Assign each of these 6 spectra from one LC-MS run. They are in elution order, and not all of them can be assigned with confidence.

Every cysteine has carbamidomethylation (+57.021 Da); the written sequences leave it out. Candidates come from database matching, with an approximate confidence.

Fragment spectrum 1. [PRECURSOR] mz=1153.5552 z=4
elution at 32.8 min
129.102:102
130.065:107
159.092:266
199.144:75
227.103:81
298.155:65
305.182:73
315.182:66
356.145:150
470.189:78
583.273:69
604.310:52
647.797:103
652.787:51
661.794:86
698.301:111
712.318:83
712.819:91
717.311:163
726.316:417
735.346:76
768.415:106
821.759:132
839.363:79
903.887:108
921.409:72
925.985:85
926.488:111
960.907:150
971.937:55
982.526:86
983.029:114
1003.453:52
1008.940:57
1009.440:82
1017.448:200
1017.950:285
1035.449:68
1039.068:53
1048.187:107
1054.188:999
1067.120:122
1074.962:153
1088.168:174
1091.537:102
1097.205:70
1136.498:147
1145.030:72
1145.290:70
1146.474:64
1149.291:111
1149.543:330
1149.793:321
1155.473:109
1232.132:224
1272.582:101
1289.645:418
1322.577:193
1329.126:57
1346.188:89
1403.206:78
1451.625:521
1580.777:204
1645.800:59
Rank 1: WKGFTDADNTWEPEENLDCPELIEAFLNSQKAGKEKDGTK [90%]
Formula: C202H304N52O70S
Backbone bonds with an ion: 17 of 39
Protein: Chromobox protein homolog 3 (CBX3, Q13185)
Location: 51-90
Peak assignments: 129.102: y1-H2O; 159.092: Imm-W; 227.103: internal EP; 298.155: b2-NH3; 305.182: y3; 315.182: b2; 356.145: internal EPE; 470.189: internal PEEN; 583.273: internal PEENL; 652.787: b11-H2O++; 661.794: b11++; 698.301: internal PEENLD; 717.311: b12-H2O++; 726.316: b12++; 735.346: b6; 768.415: y21+++; 821.759: y22+++; 839.363: b14++; 903.887: b15++; 921.409: b8; 925.985: y17++; 926.488: y17++ iso1; 960.907: b16++; 982.526: y18++; 983.029: y18++ iso1; 1008.940: b17-NH3++; 1009.440: b17-NH3++ iso1; 1017.448: b17++; 1017.950: b17++ iso1; 1035.449: b9; 1039.068: y19++; 1054.188: y28+++; 1074.962: b18++; 1097.205: y29+++; 1136.498: b10; 1146.474: b19-NH3++; 1149.291: p-NH3++++; 1149.543: p-NH3++++ iso1; 1149.793: p-NH3++++ iso2; 1232.132: y22++; 1289.645: y23++; 1322.577: b11; 1346.188: y24++; 1403.206: y25++; 1451.625: b12; 1580.777: y28++

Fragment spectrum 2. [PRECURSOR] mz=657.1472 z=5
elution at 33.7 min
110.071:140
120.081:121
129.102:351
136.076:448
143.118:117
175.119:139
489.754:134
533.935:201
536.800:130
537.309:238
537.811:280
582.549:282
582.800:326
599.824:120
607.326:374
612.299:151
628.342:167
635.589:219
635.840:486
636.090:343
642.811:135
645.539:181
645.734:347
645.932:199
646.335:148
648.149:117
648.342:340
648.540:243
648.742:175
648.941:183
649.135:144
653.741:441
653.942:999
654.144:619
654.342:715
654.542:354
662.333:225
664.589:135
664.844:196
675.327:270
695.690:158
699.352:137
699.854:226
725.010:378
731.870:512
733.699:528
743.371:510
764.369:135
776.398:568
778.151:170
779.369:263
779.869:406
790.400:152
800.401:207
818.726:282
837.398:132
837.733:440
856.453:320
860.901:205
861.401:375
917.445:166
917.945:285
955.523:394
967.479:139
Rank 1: RTLQEDLVKDVLSNAHIQNELEREFER [90%]
Formula: C140H229N43O48
Backbone bonds with an ion: 12 of 26
Protein: DNA-directed RNA polymerase II subunit RPB1 (POLR2A, P24928)
Location: 932-958
Peak assignments: 110.071: Imm-H; 120.081: Imm-F; 175.119: y1; 489.754: y7++; 533.935: y12+++; 599.824: b10++; 607.326: b16+++; 628.342: b5; 653.741: p-NH3^5; 653.942: p-NH3^5 iso1; 654.144: p-NH3^5 iso2; 654.342: p-NH3^5 iso3; 662.333: y16+++; 675.327: y10++; 731.870: y11++; 733.699: y18+++; 743.371: b6; 776.398: y19+++; 800.401: y12++; 856.453: b7; 955.523: b8

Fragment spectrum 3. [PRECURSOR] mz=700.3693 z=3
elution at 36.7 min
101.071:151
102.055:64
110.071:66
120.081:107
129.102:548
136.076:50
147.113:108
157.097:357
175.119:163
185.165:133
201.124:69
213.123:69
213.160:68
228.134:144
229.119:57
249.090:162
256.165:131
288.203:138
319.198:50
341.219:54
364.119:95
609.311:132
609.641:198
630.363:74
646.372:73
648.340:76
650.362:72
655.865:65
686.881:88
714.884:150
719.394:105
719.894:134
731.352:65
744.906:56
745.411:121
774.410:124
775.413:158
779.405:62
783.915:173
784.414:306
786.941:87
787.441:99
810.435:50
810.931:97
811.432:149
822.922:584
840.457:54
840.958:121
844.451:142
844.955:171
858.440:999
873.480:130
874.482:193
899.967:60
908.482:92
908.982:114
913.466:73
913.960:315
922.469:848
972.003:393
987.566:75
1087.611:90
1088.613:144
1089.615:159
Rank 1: [Carbamyl]-LVQASEELLREHYAELR [99%]
Formula: C91H147N27O30
Backbone bonds with an ion: 10 of 16
Protein: Nucleoside diphosphate kinase 3 (NME3, Q13232)
Location: 57-73
Peak assignments: 101.071: Imm-Q; 102.055: Imm-E; 110.071: Imm-H; 129.102: a1; 136.076: Imm-Y; 157.097: b1; 175.119: y1; 228.134: internal VQ; 256.165: b2; 288.203: y2; 648.340: y16+++; 650.362: y10++; 714.884: y11++; 779.405: y12++; 822.922: y13++; 858.440: y14++; 913.466: b8; 913.960: y15-NH3++; 922.469: y15++; 972.003: y16++
Looks chimeric with: M[Oxidation]TDIMTEGITIVEDINKR (3+), giving 249.090: b2; 364.119: b3; 774.410: y6; 873.480: y7; 1087.611: y9

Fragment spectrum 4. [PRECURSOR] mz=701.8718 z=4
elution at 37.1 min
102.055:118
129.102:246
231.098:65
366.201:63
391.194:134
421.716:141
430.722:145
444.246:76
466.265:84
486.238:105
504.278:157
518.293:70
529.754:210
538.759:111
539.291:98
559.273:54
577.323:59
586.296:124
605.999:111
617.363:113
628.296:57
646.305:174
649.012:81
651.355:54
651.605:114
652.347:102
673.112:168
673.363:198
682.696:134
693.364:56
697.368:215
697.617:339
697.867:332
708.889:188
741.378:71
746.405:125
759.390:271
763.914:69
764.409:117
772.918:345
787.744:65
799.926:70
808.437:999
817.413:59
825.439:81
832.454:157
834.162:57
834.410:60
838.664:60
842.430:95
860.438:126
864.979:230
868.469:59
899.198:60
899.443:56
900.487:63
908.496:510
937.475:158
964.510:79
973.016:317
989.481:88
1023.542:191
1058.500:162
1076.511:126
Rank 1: DSKIDSLTESIAQLEKDVSNLNKEK [99%]
Formula: C118H202N32O46
Backbone bonds with an ion: 17 of 24
Protein: Progesterone-induced-blocking factor 1 (PIBF1, Q8WXW3)
Location: 637-661
Peak assignments: 102.055: Imm-E; 129.102: y1-H2O; 231.098: internal TE; 421.716: b8-H2O++; 430.722: b8++; 444.246: b4; 466.265: y8++; 486.238: b9-H2O++; 518.293: y4; 529.754: b10-H2O++; 538.759: b10++; 539.291: y14+++; 559.273: b5; 586.296: b11-H2O++; 605.999: y16+++; 628.296: b6-H2O; 646.305: b6; 649.012: y17+++; 651.355: y23++++; 651.605: y23++++ iso1; 652.347: y11++; 673.112: y24++++; 673.363: y24++++ iso1; 682.696: y18+++; 697.368: p-H2O++++; 697.617: p-NH3++++; 697.867: p-NH3++++ iso1; 708.889: y12++; 741.378: b7-H2O; 759.390: b7; 763.914: y13-H2O++; 764.409: y13-NH3++; 772.918: y13++; 787.744: y21+++; 799.926: y14-NH3++; 808.437: y14++; 825.439: y22+++; 832.454: y7; 842.430: b8-H2O; 860.438: b8; 864.979: y15++; 908.496: y16++; 937.475: b17++; 964.510: y17-NH3++; 973.016: y17++; 989.481: b9; 1023.542: y18++; 1058.500: b10-H2O; 1076.511: b10

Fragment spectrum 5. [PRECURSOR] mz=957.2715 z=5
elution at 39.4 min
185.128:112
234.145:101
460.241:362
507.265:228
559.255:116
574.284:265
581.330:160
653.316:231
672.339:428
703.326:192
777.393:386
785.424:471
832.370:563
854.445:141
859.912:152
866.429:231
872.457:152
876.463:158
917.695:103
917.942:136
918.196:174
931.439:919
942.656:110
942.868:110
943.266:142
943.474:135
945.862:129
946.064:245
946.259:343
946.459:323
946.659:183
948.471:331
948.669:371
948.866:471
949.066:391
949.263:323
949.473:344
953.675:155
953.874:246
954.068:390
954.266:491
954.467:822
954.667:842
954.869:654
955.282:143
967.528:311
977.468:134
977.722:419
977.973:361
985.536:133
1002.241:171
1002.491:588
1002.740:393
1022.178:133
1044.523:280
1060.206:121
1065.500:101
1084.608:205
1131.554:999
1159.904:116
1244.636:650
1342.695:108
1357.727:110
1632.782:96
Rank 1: LFQLNREVDDLEQWIAEREVVAGSHELGQDYEHVTMLQER [60%]
Peak assignments: 507.265: y8++; 653.316: y10++; 777.393: y6; 859.912: y14++; 876.463: y7; 953.675: p-H2O^5; 953.874: p-NH3^5; 954.068: p-NH3^5 iso1; 954.266: p-NH3^5 iso2; 954.467: p-NH3^5 iso3; 1022.178: b26+++; 1159.904: b30+++

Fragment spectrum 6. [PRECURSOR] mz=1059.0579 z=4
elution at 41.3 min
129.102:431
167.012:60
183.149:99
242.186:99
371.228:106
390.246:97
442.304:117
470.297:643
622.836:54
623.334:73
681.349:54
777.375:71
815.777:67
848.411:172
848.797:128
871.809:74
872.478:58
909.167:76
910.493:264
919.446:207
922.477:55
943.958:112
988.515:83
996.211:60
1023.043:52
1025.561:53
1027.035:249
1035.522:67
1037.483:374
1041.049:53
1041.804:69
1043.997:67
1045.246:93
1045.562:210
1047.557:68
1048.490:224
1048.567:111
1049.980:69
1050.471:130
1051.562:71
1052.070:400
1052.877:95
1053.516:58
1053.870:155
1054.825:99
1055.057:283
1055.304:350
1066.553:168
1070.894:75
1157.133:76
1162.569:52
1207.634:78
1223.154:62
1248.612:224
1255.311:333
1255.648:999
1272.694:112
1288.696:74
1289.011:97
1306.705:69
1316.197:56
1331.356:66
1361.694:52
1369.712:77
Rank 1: KIEVPSEIEVPREALEPSVPLMVSLEISLEAAEEEKSR [90%]
Formula: C185H310N46O64S
Backbone bonds with an ion: 15 of 37
Protein: Meiotic recombination protein REC8 homolog (REC8, O95072)
Location: 393-430
Peak assignments: 242.186: b2; 371.228: b3; 390.246: y3; 442.304: a4; 470.297: b4; 681.349: y12++; 777.375: y6; 848.411: y7; 910.493: b16++; 919.446: y8; 1025.561: b9; 1027.035: y37++++; 1048.490: y9; 1052.070: b19++; 1157.133: b21++; 1207.634: y22++; 1248.612: y11; 1255.311: y34+++; 1255.648: y34+++ iso1; 1306.705: b24-H2O++; 1331.356: y36+++; 1361.694: y12

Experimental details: This one is from Homo sapiens. Sample details: clinical group: histologically normal; time: fetal; material: ovary; extract: basic reversed-phase peptide fractionation; method: basic reversed-phase fractionation, LTQ Orbitrap Velos; fraction: 20. Proteins were proteolysed with trypsin. The technique used to fragment the peptides was HCD.